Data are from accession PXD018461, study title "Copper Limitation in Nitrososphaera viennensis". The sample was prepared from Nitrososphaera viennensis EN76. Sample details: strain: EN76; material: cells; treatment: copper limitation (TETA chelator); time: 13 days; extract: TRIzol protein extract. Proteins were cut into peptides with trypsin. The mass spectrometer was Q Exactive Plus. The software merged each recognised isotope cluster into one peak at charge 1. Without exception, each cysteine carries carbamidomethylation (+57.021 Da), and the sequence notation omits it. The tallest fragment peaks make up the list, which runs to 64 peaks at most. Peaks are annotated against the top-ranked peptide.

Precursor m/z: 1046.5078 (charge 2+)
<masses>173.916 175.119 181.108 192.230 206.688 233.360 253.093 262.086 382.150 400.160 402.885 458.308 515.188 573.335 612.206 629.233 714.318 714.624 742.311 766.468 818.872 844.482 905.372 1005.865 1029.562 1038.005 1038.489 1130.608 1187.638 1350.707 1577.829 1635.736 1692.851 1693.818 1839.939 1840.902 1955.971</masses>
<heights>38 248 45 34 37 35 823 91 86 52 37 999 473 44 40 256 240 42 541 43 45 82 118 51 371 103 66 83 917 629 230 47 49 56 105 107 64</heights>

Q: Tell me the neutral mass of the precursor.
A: 2091.001 Da, which is the difference m/z − 1.00728 multiplied by 2.

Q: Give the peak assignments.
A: 458.308 y4 | 1187.638 y12 | 253.093 b2 | 1350.707 y13 | 742.311 b6 | 515.188 b4 | 1029.562 y10 | 629.233 b5 | 175.119 y1 | 714.318 a6 | 1577.829 y15 | 905.372 b7 | 1839.939 y17 | 1038.005 precursor-NH3^2 | 382.150 b3-H2O | 1130.608 y11 | 844.482 y8 | 400.160 b3 | 1692.851 y16 | 573.335 y5 | 612.206 b5-NH3

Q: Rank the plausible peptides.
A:
1) HDFDNIYGTGQSALDGIIR (prob. 99%)

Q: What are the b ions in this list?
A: b2, b3, b4, b5, b6 and b7.

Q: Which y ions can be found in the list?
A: y1, y4, y5, y8, y10, y11, y12, y13, y15, y16 and y17.

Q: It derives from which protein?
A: Adenosylhomocysteinase (ahcY1, A0A060HIF9), residues 194 to 212.